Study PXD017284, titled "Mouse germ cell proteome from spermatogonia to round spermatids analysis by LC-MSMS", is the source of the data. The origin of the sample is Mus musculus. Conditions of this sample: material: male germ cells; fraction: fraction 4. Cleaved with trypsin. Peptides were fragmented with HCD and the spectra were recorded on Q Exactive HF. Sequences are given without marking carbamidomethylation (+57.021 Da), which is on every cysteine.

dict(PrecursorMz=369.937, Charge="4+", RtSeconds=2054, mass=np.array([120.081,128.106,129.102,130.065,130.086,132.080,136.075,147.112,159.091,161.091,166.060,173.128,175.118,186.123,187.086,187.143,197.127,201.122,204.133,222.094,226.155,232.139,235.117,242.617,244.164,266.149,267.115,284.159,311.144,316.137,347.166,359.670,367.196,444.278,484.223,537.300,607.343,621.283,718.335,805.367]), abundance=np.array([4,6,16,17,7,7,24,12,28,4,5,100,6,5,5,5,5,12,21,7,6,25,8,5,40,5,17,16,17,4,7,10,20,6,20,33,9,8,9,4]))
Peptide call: ITSLAWSPHHDGR
Posterior probability: 0.99
PTMs: none
Taxon: Mus musculus
Fragment assignments:
immonium W	159.091
y1	175.118
a2	187.143
b2-H2O	197.127
y2	232.139
y4++	242.617
b3-H2O	284.159
y5++	311.144
y3	347.166
y6++	359.670
y4	484.223
y5	621.283
y6	718.335
y7	805.367